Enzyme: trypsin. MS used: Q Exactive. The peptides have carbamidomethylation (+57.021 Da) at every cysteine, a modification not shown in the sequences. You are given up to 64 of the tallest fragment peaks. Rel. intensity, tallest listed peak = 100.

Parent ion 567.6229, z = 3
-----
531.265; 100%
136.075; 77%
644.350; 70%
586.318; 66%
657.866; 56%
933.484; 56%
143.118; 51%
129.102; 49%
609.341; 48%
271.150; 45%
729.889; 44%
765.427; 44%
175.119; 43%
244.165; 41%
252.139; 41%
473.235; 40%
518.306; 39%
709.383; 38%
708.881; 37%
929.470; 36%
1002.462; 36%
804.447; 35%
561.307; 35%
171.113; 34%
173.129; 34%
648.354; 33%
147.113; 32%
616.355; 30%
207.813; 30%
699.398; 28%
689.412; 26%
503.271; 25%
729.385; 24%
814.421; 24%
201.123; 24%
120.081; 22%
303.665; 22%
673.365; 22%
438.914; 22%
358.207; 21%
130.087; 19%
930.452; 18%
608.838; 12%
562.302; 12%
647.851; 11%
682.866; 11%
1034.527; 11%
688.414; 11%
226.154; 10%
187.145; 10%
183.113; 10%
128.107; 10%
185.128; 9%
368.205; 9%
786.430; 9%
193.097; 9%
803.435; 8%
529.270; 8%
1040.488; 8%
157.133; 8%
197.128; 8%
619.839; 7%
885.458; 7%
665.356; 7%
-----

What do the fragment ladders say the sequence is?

The precursor sits at m/z 567.6229 with charge 3+, so the neutral mass is 1699.847 Da.

y series, reading in from the C-terminus, initial value water plus a proton (19.018):
y1 147.113: +128.095 = K
y2 244.165: +97.052 = P
y3 358.207: +114.042 = N
y4 473.235: +115.028 = D
y5 586.318: +113.083 = L/I
y6 699.398: +113.080 = L/I
y7 814.421: +115.023 = D
Subtracting the last y ion from MH+: 886.43 = an unread stretch

b series, N-terminal residue first, counted from a proton (1.007):
b2 271.150: +270.143 = a gap that could be N + R
b3 368.205: +97.055 = P
b4 531.265: +163.060 = Y
b5 644.350: +113.085 = L/I
b ion 1002.462: +358.112 = an unread stretch

Given the precursor mass, the b ion at 644.350 and the y ion at 814.421 break bonds that are 243.09 apart: a gap that could be D + Q, or E + N, or G + W

That gives [gap 270.143]PYL[gap 243.09]DLLDNPK; these steps do not settle the rest. I and L are not distinguished.

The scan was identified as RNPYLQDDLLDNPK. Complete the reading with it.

The gap of 270.143 is RN, calculated 270.144.
The gap of 243.09 is QD, calculated 243.086.
The whole peptide comes to 1699.853 Da, against 1699.847 measured.

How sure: 99%
Peak labels: 147.113 [y1], 244.165 [y2], 358.207 [y3], 473.235 [y4], 586.318 [y5], 699.398 [y6], 814.421 [y7], 271.150 [b2], 368.205 [b3], 531.265 [b4], 644.350 [b5], 1002.462 [b8], 129.102 [y1-H2O], 130.087 [y1-NH3], 226.154 [y2-H2O], 1040.488 [y9-NH3], 503.271 [a4], 616.355 [a5], 136.075 [Y immonium]